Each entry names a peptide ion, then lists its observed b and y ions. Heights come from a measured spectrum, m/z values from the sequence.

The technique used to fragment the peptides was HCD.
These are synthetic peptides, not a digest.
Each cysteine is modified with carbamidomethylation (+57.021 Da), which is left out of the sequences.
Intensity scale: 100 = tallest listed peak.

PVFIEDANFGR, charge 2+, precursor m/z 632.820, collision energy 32
175.119(7) y1
197.128(85) b2
232.140(3) y2
344.197(46) b3
379.209(4) y3
457.281(4) b4
493.252(5) y4
564.289(37) y5
586.324(2) b5
679.316(27) y6
701.350(1) b6
808.358(58) y7
921.442(44) y8
1068.511(100) y9
1167.579(14) y10

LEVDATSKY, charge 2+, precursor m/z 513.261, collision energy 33
182.081(6) y1
243.134(100) b2
310.176(24) y2
342.202(2) b3
392.198(1) y7(2+)
397.208(21) y3
457.229(3) b4
498.256(15) y4
569.293(24) y5
684.320(35) y6
783.388(59) y7
912.431(19) y8

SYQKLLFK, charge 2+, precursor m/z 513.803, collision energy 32
147.113(58) y1
251.103(39) b2
294.181(56) y2
379.161(11) b3
388.755(6) y6(2+)
407.265(22) y3
470.287(39) y7(2+)
520.349(36) y4
620.340(22) b5
648.444(61) y5
733.424(25) b6
776.503(100) y6
880.493(11) b7

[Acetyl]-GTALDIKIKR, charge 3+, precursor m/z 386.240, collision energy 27
175.119(7) y1
201.087(8) b2
208.653(1) y3(2+)
272.124(3) b3
272.700(8) y4(2+)
303.214(5) y2
329.242(100) y5(2+)
386.756(24) y6(2+)
416.298(22) y3
443.298(83) y7(2+)
478.816(62) y8(2+)
529.340(17) y9(2+)
544.393(11) y4
657.477(3) y5
772.504(4) y6

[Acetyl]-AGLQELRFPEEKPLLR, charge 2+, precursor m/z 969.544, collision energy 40
171.076(8) b2
175.119(100) y1
284.160(75) b3
288.203(12) y2
401.287(3) y3
412.219(17) b4
491.290(5) y8(2+)
498.340(42) y4
541.262(37) b5
564.824(2) y9(2+)
626.435(57) y5
642.875(4) y10(2+)
654.346(5) b6
699.417(22) y11(2+)
755.477(22) y6
763.938(3) y12(2+)
769.404(8) b13(2+)
810.447(30) b7
882.488(2) b15(2+)
884.520(7) y7
913.020(1) y15(2+)
957.515(9) b8
981.573(55) y8
1128.641(34) y9
1183.611(21) b10
1312.653(22) b11
1440.748(20) b12

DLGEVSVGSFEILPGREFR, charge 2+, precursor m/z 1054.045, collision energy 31
175.119(15) y1
229.118(8) b2
286.140(12) b3
322.187(35) y2
415.182(17) b4
451.230(5) y3
514.251(7) b5
601.283(6) b6
664.353(1) y5
675.862(2) y11(2+)
700.351(1) b7
704.373(7) y12(2+)
753.907(4) y13(2+)
757.373(1) b8
761.405(14) y6
797.423(7) y14(2+)
846.957(23) y15(2+)
874.489(6) y7
911.478(2) y16(2+)
939.989(8) y17(2+)
987.573(10) y8
996.531(100) y18(2+)
1116.616(1) y9
1120.516(3) b11
1233.600(1) b12
1263.684(1) y10
1407.738(5) y12
1593.838(1) y14
1785.902(3) b17

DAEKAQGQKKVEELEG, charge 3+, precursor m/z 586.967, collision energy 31
187.071(100) b2
205.082(15) y2
316.114(6) b3
318.166(4) y3
322.156(1) b6(2+)
444.209(3) b4
515.246(7) b5
542.791(5) b10(2+)
558.798(1) y10(2+)
592.325(8) b11(2+)
643.305(8) b6
656.846(14) b12(2+)
658.346(4) y12(2+)
700.326(2) b7
721.368(37) b13(2+)
722.394(11) y13(2+)
777.910(57) b14(2+)
786.915(9) y14(2+)
803.415(1) y7
828.385(3) b8
842.431(3) b15(2+)
956.480(2) b9

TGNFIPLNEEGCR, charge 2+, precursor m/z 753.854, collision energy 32
159.076(2) b2
175.119(1) y1
273.119(23) b3
420.188(22) b4
487.722(4) y8(2+)
521.214(3) y4
533.272(5) b5
650.256(2) y5
764.299(3) y6
877.383(2) y7
974.436(100) y8
1087.520(7) y9
1234.589(2) y10

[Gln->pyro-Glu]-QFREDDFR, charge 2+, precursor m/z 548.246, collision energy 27
175.119(3) y1
322.187(100) y2
437.214(6) y3
552.241(2) y4
659.278(6) b5
681.284(2) y5
774.305(84) b6
921.374(3) b7

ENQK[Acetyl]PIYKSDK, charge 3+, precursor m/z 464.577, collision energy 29
147.113(13) y1
239.137(2) y4(2+)
244.093(5) b2
262.140(2) y2
320.669(9) y5(2+)
349.172(20) y3
377.211(4) y6(2+)
425.737(100) y7(2+)
477.267(15) y4
510.790(40) y8(2+)
574.819(5) y9(2+)
623.309(2) b10(2+)
631.841(1) y10(2+)
640.330(43) y5
753.414(14) y6
850.467(57) y7
1020.572(3) y8